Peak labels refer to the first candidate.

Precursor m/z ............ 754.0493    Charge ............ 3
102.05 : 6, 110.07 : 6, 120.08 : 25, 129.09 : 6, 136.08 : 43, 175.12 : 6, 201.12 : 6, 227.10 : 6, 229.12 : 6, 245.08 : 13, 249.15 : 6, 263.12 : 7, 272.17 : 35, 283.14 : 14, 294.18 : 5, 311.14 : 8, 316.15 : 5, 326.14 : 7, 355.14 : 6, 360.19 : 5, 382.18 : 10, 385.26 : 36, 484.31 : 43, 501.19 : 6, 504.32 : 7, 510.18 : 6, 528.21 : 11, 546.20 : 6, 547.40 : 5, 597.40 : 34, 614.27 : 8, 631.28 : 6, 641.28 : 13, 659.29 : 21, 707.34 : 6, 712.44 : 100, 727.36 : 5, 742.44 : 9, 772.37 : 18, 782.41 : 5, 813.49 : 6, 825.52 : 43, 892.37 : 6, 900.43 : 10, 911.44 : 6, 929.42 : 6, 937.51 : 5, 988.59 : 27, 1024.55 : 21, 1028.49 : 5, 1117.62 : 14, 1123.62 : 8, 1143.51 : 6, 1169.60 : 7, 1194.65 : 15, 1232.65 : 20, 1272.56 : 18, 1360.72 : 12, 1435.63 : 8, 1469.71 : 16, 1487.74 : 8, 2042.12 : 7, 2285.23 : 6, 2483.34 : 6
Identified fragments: {"175.12": "y(1) +R", "272.17": "y(2) +P", "385.26": "y(3) +I", "712.44": "y(6) +DLV", "825.52": "y(7) +I", "988.59": "y(8) +Y", "1117.62": "y(9) +E", "1232.65": "y(10) +D", "1360.72": "y(11) +Q", "245.08": "b(2) +ED", "546.20": "b(5) +VSD", "659.29": "b(6) +L", "772.37": "b(7) +L", "900.43": "b(8) +Q", "1028.49": "b(9) +Q", "1143.51": "b(10) +D", "1272.56": "b(11) +E", "1435.63": "b(12) +Y", "326.14": "b(3)-H2O", "641.28": "b(6)-H2O", "102.05": "a(1)", "316.15": "a(3)", "201.12": "internal-DL-CO", "229.12": "internal-DL", "501.19": "internal-QQDE", "136.08": "Imm-Y"}
Peptide call: EDVSDLLQQDEYIDLVIPR (firm)
Precursor mass error: -0.4 ppm; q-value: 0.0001; Residues whose order the peaks leave open: E1-D2, V3-D5, D14-V16

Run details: Proteins were subjected to digestion with trypsin.